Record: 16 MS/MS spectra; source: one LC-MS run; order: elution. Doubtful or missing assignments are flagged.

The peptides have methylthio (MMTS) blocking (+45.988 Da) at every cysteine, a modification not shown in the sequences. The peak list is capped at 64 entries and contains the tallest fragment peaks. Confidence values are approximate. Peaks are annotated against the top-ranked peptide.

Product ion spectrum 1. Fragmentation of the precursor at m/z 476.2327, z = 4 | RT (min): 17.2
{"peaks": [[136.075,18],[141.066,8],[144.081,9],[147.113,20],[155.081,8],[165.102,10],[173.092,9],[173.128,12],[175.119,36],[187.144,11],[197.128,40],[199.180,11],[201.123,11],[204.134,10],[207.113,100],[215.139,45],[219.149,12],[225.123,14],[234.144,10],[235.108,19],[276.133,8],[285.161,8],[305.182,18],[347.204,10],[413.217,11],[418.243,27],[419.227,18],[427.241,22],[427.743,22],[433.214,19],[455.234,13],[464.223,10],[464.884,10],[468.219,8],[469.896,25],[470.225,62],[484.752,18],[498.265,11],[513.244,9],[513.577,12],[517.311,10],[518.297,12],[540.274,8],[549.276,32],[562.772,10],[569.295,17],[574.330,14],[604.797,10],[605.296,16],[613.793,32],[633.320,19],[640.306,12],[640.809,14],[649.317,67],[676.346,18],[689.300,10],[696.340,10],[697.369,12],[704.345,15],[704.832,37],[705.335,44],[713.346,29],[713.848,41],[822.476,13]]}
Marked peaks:
175.119	y1+
215.139	a2+
225.123	b2-H2O+
276.133	y4-H2O++
285.161	y6+++
418.243	y6-H2O++
427.241	y6++
427.743	y6++ M+1
433.214	y10+++
455.234	y3+
484.752	y7++
540.274	y8-H2O++
549.276	y8++
604.797	y9-H2O++
605.296	b5+
613.793	y9++
640.306	y10-H2O++
640.809	y10-NH3++
649.317	y10++
697.369	y5+
704.345	y11-H2O++
704.832	y11-NH3++
705.335	y11-NH3++ M+1
713.346	y11++
713.848	y11++ M+1
Call: ELSFQAEEDRKNHE(me)R
Estimated probability: 85%
Elemental formula: C79H124N26O29
Monoisotopic mass: 1900.9028 Da
Precursor error: -0.6 ppm
Intensity explained: 48%

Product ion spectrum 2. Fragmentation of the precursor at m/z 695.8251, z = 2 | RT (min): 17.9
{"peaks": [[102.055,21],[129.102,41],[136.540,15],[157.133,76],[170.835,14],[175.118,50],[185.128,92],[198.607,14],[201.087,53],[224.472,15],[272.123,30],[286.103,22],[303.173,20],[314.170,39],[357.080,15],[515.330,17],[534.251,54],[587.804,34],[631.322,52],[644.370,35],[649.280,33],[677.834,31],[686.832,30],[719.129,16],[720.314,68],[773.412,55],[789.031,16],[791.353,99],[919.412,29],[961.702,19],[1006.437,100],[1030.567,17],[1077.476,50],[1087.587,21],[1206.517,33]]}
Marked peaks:
102.055	Imm-E
157.133	a2+
175.118	y1+
185.128	b2+
201.087	int AE
272.123	int AEA
314.170	b3+
534.251	y4+
649.280	y5+
720.314	y6+
791.353	y7+
919.412	y8+
1006.437	y9+
1077.476	y10+
1206.517	y11+
Call: LAEASQAADE(me)SER
Estimated probability: 45%
Other contenders: LAEASQAADESE(me)R (45%)

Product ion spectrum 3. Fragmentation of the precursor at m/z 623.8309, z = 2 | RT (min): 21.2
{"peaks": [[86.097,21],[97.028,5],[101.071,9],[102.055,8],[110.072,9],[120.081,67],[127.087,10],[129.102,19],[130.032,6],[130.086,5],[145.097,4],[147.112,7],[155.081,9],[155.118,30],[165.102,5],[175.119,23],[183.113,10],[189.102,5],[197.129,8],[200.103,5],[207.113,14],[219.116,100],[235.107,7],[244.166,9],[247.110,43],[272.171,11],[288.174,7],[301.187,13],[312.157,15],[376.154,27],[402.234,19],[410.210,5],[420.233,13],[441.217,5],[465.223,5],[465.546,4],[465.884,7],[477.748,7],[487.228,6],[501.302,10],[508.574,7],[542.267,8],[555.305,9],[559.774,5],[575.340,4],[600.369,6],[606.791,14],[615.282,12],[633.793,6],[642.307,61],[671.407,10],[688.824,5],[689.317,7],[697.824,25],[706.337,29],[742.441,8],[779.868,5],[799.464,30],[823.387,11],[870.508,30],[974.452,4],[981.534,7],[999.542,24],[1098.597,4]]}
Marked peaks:
102.055	Imm-E
129.102	y1-H2O+
130.086	y1-NH3+
147.112	y1+
183.113	b2-CH4SO+
200.103	int AGA
219.116	a2+
244.166	y2+
247.110	b2+
301.187	y3+
312.157	b3-CH4SO+
376.154	b3+
402.234	y4+
501.302	y5+
600.369	y6+
671.407	y7+
742.441	y8+
799.464	y9+
870.508	y10+
981.534	y11-H2O+
999.542	y11+
1098.597	y12+
Call: M(ox)VEAGAAVVTGPK picked at isotope +1
Estimated probability: 99%
Elemental formula: C53H92N14O18S
Monoisotopic mass: 1244.6435 Da
Intensity explained: 44%

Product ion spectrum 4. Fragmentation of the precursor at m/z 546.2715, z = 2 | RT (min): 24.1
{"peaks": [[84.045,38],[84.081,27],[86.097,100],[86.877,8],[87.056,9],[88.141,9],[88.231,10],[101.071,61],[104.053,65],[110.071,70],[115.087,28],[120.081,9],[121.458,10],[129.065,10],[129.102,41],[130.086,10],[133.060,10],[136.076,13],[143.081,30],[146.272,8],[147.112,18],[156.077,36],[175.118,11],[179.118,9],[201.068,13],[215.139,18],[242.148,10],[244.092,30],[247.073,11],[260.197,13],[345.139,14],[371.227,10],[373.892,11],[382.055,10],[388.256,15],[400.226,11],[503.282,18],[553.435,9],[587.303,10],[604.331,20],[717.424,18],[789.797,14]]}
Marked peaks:
84.045	Imm-Q-NH3
84.081	Imm-K-NH3
86.097	Imm-L/I
101.071	Imm-Q
104.053	Imm-M
129.102	y1-H2O+
130.086	y1-NH3+
147.112	y1+
247.073	b2+
260.197	y2+
345.139	int TN(deam)Q
371.227	y3-NH3+
388.256	y3+
503.282	y4+
587.303	y5-NH3+
604.331	y5+
Call: MDQLTN(deam)QLK
Estimated probability: 98%
Elemental formula: C45H78N12O17S
Monoisotopic mass: 1090.5329 Da
Precursor error: -4.0 ppm
Intensity explained: 53%

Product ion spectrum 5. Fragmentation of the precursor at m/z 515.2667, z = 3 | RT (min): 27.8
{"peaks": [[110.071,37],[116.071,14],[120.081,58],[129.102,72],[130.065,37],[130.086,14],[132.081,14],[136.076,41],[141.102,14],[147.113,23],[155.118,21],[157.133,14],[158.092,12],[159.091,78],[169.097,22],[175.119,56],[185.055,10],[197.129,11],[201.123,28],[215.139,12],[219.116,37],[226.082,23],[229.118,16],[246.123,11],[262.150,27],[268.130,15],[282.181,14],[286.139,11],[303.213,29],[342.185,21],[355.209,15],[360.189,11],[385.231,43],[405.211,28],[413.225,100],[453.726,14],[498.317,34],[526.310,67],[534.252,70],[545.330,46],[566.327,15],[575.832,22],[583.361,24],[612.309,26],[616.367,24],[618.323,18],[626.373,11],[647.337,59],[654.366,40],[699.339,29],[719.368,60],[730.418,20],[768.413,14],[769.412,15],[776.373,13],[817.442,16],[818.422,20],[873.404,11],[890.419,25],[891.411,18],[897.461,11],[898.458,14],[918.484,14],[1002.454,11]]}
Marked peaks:
158.092	y1-NH3+
175.119	y1+
262.150	y2+
342.185	b3+
385.231	a4+
405.211	y3+
413.225	b4+
498.317	a5+
526.310	b5+
534.252	y4+
626.373	a6+
647.337	y5+
654.366	b6+
768.413	b7+
776.373	y6+
873.404	y7-NH3+
890.419	y7+
897.461	b8+
Call: RANALQNELEE(me)SR
Estimated probability: 85%
Elemental formula: C62H106N22O24
Monoisotopic mass: 1542.7750 Da
Precursor error: +2.1 ppm
Intensity explained: 37%

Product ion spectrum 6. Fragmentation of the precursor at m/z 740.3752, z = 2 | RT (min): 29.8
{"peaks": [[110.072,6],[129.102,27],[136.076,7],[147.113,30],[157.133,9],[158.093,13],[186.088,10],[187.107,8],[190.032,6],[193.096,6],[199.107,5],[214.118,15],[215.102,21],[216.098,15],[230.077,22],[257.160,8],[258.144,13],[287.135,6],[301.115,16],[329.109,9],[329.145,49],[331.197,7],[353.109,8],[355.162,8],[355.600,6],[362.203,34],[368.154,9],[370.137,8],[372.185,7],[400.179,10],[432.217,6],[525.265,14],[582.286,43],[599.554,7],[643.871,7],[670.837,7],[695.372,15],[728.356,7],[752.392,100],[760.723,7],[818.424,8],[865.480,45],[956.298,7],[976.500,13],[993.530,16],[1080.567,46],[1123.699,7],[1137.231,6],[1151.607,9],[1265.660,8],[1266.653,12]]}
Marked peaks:
129.102	y1-H2O+
136.076	Imm-Y
147.113	y1+
158.093	int NA-CO
186.088	int NA
187.107	a2+
215.102	b2+
216.098	int SQ
230.077	int N(deam)N
257.160	y2-H2O+
258.144	y2-NH3+
287.135	int ASQ
301.115	int N(deam)NA
329.145	b3+
362.203	y3+
372.185	a4+
400.179	b4+
525.265	y4+
582.286	y5+
695.372	y6+
728.356	b7+
752.392	y7+
865.480	y8+
976.500	y9-NH3+
993.530	y9+
1080.567	y10+
1151.607	y11+
Call: VN(deam)NASQIGLGYSQK
Estimated probability: 85%
Other contenders: VNN(deam)ASQIGLGYSQK (15%)
Elemental formula: C63H102N18O23
Monoisotopic mass: 1478.7365 Da
Precursor error: -0.5 ppm
Intensity explained: 77%

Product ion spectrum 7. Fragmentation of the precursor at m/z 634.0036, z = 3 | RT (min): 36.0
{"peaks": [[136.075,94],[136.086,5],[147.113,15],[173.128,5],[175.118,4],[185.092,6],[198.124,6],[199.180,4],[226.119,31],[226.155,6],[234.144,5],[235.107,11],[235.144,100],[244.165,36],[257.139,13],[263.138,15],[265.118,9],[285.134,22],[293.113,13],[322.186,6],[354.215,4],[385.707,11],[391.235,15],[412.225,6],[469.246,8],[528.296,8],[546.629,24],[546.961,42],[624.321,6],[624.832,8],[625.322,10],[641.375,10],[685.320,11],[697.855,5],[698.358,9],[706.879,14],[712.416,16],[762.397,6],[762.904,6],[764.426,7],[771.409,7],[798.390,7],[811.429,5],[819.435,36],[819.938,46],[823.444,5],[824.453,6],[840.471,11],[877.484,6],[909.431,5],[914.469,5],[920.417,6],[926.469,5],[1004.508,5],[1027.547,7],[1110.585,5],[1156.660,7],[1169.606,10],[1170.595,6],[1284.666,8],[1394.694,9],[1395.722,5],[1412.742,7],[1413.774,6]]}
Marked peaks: no ion series assigned
Call: unknown

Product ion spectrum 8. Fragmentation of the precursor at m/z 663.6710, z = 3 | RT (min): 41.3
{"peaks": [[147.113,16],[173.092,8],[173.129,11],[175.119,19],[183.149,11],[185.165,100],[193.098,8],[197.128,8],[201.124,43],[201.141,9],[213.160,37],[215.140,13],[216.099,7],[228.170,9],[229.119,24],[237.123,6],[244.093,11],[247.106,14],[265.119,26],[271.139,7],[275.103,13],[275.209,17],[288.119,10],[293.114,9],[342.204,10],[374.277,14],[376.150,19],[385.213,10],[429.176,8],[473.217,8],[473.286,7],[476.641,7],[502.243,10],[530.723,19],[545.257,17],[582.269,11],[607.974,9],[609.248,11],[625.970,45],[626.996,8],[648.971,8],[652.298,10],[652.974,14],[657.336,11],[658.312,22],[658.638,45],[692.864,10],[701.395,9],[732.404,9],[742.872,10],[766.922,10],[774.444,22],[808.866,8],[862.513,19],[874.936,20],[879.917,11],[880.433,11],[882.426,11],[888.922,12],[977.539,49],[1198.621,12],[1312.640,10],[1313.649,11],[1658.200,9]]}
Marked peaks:
147.113	y1+
185.165	a2+
213.160	b2+
244.093	int ADG
275.209	y2+
288.119	int TAD
342.204	b3+
374.277	y3+
742.872	y14++
862.513	y8+
879.917	y16-H2O++
888.922	y16++
977.539	y9+
1312.640	y12+
1313.649	y12+ M+1
Call: IVEYTADGYN(deam)GFNAVVKK
Estimated probability: 99%
Elemental formula: C91H137N21O29
Monoisotopic mass: 1987.9891 Da
Precursor error: +1.0 ppm
Intensity explained: 33%

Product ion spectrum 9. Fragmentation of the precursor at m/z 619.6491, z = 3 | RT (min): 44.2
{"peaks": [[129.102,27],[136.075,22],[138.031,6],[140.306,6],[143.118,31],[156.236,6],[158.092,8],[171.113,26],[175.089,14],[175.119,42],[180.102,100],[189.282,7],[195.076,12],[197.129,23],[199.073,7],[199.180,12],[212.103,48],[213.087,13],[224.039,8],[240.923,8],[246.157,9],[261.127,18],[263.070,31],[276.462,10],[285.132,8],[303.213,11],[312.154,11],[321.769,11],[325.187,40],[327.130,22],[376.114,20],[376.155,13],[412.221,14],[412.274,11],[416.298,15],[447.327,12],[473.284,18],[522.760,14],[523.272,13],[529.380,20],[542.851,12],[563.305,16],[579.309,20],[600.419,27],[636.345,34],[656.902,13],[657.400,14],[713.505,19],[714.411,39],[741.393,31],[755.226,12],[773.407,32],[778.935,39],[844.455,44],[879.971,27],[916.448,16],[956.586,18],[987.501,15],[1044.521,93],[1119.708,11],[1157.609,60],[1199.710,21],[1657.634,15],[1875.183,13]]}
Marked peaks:
136.075	Imm-Y
158.092	y1-NH3+
175.119	y1+
197.129	b2-CH4SO+
246.157	y2+
261.127	b2+
312.154	b3-CH4SO+
325.187	int PNI
327.130	int DPN
376.155	b3+
473.284	y4+
522.760	y9++
579.309	y10++
636.345	y5+
741.393	y13++
773.407	y6+
987.501	y8+
1044.521	y9+
1157.609	y10+
Call: IM(ox)DPNIIGAE(me)HYNIAR
Estimated probability: 90%
Elemental formula: C81H129N23O25S
Monoisotopic mass: 1855.9251 Da
Precursor error: +0.2 ppm
Intensity explained: 38%

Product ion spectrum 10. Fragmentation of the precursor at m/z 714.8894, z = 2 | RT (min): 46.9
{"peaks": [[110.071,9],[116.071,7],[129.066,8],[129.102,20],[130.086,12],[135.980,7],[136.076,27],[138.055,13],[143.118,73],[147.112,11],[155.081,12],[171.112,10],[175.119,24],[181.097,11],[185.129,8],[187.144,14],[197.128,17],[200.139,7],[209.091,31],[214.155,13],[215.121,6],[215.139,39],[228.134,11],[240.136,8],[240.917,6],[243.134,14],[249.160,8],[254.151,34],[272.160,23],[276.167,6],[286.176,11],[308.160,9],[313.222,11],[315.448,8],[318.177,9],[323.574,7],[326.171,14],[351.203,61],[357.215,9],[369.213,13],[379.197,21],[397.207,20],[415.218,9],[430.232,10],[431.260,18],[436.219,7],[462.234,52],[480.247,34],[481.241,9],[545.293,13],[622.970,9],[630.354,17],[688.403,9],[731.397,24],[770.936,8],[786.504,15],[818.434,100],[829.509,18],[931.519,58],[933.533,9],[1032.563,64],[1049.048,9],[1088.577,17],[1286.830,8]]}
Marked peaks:
175.119	y1+
209.091	b2-H2O+
254.151	int GLT-H2O
272.160	int GLT
318.177	y2+
369.213	a4+
379.197	b4-H2O+
397.207	b4+
431.260	y3+
480.247	b5-H2O+
630.354	y5+
731.397	y6+
818.434	y7+
931.519	y8+
1032.563	y9+
Call: EPGLTLSTAQLE(me)R
Estimated probability: 90%
Elemental formula: C61H105N17O22
Monoisotopic mass: 1427.7620 Da
Precursor error: +1.6 ppm
Intensity explained: 41%

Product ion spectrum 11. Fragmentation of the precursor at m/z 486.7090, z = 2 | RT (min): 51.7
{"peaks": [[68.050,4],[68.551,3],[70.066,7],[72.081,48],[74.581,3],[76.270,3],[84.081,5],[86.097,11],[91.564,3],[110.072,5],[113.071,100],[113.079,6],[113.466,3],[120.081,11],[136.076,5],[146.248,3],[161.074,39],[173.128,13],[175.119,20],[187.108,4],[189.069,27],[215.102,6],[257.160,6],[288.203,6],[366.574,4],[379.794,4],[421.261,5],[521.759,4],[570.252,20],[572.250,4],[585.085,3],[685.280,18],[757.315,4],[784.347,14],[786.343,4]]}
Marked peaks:
72.081	Imm-V
120.081	Imm-F
161.074	a2+
175.119	y1+
187.108	int VD-CO
189.069	b2+
215.102	int VD
257.160	y2-NH3+
570.252	y4+
685.280	y5+
784.347	y6+
Call: GMVDCFVR
Estimated probability: 99%
Elemental formula: C40H65N11O11S3
Monoisotopic mass: 971.4027 Da
Precursor error: +0.8 ppm
Intensity explained: 50%
Specificity: one end was not made by the enzyme

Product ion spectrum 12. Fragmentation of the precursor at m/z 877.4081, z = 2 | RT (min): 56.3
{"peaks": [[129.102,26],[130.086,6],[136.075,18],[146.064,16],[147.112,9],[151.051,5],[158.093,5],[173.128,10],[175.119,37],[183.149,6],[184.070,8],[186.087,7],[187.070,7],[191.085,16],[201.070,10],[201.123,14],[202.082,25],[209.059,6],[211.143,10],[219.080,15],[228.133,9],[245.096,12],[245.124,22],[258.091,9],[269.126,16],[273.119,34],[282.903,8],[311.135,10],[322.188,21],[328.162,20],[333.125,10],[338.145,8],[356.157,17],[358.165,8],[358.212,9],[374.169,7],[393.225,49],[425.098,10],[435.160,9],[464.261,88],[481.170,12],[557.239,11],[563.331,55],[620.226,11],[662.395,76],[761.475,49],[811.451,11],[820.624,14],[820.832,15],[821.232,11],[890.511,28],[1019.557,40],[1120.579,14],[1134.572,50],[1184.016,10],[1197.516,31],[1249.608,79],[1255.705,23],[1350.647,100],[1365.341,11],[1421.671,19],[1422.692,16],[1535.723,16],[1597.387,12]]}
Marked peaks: no ion series assigned
Call: unassigned

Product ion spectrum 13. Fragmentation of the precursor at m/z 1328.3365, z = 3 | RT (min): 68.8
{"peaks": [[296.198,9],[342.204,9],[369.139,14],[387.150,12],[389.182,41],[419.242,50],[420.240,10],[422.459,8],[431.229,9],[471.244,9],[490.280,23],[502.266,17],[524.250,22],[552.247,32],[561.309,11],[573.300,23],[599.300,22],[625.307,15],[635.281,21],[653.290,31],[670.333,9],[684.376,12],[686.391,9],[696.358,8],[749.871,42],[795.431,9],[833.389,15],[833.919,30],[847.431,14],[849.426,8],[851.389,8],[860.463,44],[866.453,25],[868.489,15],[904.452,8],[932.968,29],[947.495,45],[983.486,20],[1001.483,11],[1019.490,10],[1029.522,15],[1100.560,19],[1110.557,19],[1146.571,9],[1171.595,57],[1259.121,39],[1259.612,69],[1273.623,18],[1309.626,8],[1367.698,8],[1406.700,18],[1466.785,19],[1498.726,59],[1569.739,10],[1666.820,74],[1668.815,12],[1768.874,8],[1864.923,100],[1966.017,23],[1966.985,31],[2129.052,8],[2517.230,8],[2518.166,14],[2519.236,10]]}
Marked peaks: no ion series assigned
Call: no confident match

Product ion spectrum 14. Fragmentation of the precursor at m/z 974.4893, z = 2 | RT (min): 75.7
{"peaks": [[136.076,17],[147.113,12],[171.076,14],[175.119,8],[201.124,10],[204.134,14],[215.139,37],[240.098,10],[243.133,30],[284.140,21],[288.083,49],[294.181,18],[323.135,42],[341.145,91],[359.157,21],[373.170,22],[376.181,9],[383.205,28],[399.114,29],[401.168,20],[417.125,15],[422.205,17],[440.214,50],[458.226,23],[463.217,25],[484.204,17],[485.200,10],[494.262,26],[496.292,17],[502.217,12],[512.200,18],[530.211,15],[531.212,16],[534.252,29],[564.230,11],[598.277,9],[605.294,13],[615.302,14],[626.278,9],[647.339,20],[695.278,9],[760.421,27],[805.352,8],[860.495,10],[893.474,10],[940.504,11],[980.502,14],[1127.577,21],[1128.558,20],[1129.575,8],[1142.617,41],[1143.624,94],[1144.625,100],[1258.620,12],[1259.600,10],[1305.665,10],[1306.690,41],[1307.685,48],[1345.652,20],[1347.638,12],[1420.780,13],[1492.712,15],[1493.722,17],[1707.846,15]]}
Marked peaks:
136.076	Imm-Y
147.113	y1+
204.134	y2+
215.139	a2+
243.133	b2+
288.083	int N(deam)GD
359.157	y4-NH3+
376.181	y4+
383.205	int PWV
401.168	int N(deam)GDI
417.125	int EN(deam)GD
463.217	y5+
496.292	int PWVI
502.217	a5+
512.200	b5-H2O+
530.211	b5+
534.252	y6+
626.278	b6-NH3+
647.339	y7+
760.421	y8+
1142.617	y11+
1305.665	y12+
Call: IEN(deam)GDIYPWVILASGDGK
Estimated probability: 90%
Elemental formula: C89H134N20O29
Monoisotopic mass: 1946.9626 Da
Precursor error: +0.8 ppm
Intensity explained: 33%

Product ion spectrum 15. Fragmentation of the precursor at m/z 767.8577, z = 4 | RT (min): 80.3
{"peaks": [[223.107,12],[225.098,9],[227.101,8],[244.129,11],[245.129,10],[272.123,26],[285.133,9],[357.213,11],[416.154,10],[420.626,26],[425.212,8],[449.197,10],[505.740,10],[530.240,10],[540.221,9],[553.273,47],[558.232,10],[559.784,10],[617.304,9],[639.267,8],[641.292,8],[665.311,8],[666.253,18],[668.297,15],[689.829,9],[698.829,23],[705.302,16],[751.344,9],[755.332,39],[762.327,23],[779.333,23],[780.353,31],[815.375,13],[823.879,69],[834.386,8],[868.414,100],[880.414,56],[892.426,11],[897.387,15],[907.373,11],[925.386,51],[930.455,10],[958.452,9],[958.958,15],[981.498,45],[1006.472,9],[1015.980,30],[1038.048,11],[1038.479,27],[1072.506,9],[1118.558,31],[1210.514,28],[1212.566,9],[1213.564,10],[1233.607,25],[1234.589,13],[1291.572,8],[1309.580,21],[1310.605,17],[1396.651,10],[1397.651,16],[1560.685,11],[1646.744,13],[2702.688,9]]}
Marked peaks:
225.098	int SH
245.129	y2-NH3+
272.123	int N(deam)GV
285.133	int HF
357.213	int GVIS
416.154	int YDH
425.212	y3+
530.240	a5+
540.221	b5-H2O+
553.273	y4+
558.232	b5+
559.784	y9++
617.304	y10++
668.297	y5+
689.829	y11-H2O++
698.829	y11++
705.302	b6+
755.332	y6+
762.327	b7+
780.353	y12++
815.375	y13-NH3++
823.879	y13++
868.414	y7+
880.414	y14++
897.387	a8+
907.373	b8-H2O+
925.386	b8+
958.452	y16++
958.958	y16++ M+1
981.498	y8+
1015.980	y17++
1038.479	b9+
1072.506	y18++
1118.558	y9+
1210.514	b11+
1233.607	y10+
1291.572	b12-H2O+
1309.580	b12+
1396.651	y11+
1397.651	y11+ M+1
1646.744	y13+
Call: GFESHFGYLN(deam)GVISYYDHILSDQYSR
Estimated probability: 90%
Elemental formula: C141H194N34O44
Monoisotopic mass: 3067.3988 Da
Precursor error: +0.9 ppm
Intensity explained: 78%

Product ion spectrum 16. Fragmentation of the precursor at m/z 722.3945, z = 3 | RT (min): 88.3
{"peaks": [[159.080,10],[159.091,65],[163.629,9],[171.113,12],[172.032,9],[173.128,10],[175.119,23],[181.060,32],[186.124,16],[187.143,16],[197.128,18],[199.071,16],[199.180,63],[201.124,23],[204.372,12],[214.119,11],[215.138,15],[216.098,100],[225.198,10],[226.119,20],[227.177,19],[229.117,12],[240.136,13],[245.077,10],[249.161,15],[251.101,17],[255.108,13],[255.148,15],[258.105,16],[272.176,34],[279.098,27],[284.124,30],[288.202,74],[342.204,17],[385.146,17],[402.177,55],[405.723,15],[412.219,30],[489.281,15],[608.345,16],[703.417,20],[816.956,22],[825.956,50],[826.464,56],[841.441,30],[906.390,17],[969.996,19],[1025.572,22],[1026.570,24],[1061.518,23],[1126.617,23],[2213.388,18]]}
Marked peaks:
159.091	Imm-W
199.071	b2-NH3+
216.098	b2+
284.124	int PAD
385.146	b3-NH3+
402.177	b3+
412.219	y6-H2O++
816.956	y14-H2O++
825.956	y14++
826.464	y14++ M+1
841.441	y6+
1025.572	y8+
1026.570	y8+ M+1
1126.617	y9+
Call: SQWLPADKLTALYQE(me)FIK
Estimated probability: 35%

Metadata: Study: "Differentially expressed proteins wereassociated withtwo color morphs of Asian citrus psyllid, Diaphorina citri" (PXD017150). Material from Diaphorina citri was analysed. Protein digestion was performed with trypsin. MS/MS acquired on Q Exactive.